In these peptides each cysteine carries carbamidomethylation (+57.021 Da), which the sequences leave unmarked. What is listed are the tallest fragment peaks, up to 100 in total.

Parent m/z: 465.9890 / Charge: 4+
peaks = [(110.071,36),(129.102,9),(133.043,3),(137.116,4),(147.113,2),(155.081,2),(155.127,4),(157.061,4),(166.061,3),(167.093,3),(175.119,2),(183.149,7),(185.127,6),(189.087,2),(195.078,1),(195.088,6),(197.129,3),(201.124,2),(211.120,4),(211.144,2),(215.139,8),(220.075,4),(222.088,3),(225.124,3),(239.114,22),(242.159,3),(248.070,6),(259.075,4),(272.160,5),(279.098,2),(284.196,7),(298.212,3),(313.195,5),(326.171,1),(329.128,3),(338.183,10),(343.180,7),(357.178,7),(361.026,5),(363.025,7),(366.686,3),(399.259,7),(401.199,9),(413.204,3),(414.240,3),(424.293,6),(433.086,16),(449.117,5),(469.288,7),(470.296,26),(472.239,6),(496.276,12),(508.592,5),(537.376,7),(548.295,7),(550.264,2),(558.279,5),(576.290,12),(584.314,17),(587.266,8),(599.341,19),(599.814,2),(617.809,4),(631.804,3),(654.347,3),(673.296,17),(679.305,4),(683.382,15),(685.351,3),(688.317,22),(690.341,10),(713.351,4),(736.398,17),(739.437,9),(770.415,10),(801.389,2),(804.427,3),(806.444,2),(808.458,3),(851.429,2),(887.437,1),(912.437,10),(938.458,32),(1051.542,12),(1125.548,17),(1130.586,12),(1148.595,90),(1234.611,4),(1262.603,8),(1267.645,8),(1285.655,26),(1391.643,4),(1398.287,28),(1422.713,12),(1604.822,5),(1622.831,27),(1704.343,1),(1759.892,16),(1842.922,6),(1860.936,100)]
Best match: THVTHHPISDHEATLR[Label:13C(6)15N(4)], tentative; THVTHHPLSDHEATLR[Label:13C(6)15N(4)], tentative
Mass alone cannot separate the I and L versions.
Peak annotations for the leading candidate:
ion	m/z
y1	185.127
y2	298.212
y3	399.259
y4	470.296
y5	599.341
y6	736.398
y7	851.429
y8	938.458
y9	1051.542
y10	1148.595
y11	1285.655
y12	1422.713
y13³⁺	508.592
y14	1622.831
y15	1759.892
b2	239.114
b3	338.183
b5	576.290
b6	713.351
b6²⁺	357.178
b10	1125.548
b11	1262.603
b11²⁺	631.804
b12	1391.643
y10-H2O	1130.586
y11-H2O	1267.645
y14-H2O	1604.822
b5-H2O	558.279
a2	211.120
a5	548.295
a6	685.351
a11	1234.611
parent	1860.936
int PI-CO	183.149
int TL-H2O	197.129
int VT	201.124
int PI	211.144
int TL	215.139
int PISD	413.204
int PISDH	550.264
int PISDHE	679.305
imm(H)	110.071

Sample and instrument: Sample from Homo sapiens. Protease: trypsin. Acquisition instrument: Orbitrap Fusion Lumos. Processing: isotope clusters collapsed and converted to charge 1; other peaks left as measured.